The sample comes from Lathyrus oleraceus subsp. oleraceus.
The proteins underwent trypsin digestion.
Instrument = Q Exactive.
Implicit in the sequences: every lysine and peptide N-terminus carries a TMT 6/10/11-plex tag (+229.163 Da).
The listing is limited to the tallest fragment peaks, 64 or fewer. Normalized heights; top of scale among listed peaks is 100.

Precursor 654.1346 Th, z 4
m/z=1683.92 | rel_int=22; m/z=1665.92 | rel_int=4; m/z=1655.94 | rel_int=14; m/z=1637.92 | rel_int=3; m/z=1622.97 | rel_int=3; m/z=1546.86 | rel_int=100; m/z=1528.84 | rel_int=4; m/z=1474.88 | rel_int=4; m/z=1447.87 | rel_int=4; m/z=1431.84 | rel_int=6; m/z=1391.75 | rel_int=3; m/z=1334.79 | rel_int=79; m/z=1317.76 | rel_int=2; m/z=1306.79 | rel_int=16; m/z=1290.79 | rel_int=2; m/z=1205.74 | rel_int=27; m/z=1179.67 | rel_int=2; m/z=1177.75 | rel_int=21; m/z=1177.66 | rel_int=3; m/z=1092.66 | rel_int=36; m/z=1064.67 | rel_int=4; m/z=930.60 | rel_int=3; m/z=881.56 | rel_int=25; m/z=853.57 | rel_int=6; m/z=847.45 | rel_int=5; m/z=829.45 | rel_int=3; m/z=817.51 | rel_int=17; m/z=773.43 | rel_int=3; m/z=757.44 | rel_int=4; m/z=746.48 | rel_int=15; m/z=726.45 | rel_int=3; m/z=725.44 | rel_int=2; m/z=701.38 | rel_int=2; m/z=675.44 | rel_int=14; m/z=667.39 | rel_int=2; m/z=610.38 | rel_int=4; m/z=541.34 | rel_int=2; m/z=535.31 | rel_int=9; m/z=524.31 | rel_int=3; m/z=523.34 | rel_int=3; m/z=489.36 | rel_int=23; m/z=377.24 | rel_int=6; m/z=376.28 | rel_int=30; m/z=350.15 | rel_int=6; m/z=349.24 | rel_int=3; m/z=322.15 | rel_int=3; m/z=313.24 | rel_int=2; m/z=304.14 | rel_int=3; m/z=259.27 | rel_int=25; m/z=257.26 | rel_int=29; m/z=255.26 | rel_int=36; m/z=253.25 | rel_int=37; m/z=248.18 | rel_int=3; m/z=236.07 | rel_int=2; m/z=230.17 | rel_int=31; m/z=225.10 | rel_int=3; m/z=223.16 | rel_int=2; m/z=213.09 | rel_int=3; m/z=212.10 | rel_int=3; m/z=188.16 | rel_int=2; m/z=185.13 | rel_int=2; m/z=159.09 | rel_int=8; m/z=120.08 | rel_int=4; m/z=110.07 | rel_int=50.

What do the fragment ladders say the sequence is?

Precursor m/z 654.1346 at 4+ works out to 2612.509 Da neutral mass.

Reading the y ions from the C-terminus, with water plus a proton (19.018) as the start:
y1 376.28: +357.26 = K(+229.16)
y2 489.36: +113.08 = L/I
y3 675.44: +186.08 = W
y4 746.48: +71.04 = A
y5 817.51: +71.03 = A
y6 930.60: +113.09 = L/I
Last y ion to whole peptide (MH+): 1682.92 = residues left unassigned

The b series is read from the N-terminus and starts from a proton (1.007):
b1 377.24: +376.23 = F with the terminal +229.16
b2 524.31: +147.07 = F
b3 881.56: +357.25 = K(+229.16)
b5 1092.66: +211.10 = a gap, perhaps N + P
b6 1205.74: +113.08 = L/I
b7 1334.79: +129.05 = E
b8 1431.84: +97.05 = P
b9 1546.86: +115.02 = D
b10 1683.92: +137.06 = H

Result: FFK{211.10}LEPDHLAAWLK, incomplete where a mass is shown. Each L may be isoleucine.

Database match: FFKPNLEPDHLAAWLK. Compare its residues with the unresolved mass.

211.10 Da is PN, whose residues add up to 211.096.
The whole peptide comes to 2612.509 Da, against 2612.509 measured.

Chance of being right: 99%
Peak identities: 110.07 (imm. H) | 120.08 (imm. F) | 159.09 (imm. W) | 185.13 (internal LA) | 212.10 (internal PN) | 213.09 (internal PD) | 230.17 (tag ion) | 349.24 (a1+) | 350.15 (internal PDH) | 376.28 (y1+) | 377.24 (b1+) | 489.36 (y2+) | 524.31 (b2+) | 675.44 (y3+) | 746.48 (y4+) | 817.51 (y5+) | 853.57 (a3+) | 881.56 (b3+) | 930.60 (y6+) | 1064.67 (a5+) | 1092.66 (b5+) | 1177.75 (a6+) | 1205.74 (b6+) | 1306.79 (a7+) | 1317.76 (b7-NH3+) | 1334.79 (b7+) | 1391.75 (y10-NH3+) | 1431.84 (b8+) | 1546.86 (b9+) | 1665.92 (b10-H2O+) | 1683.92 (b10+)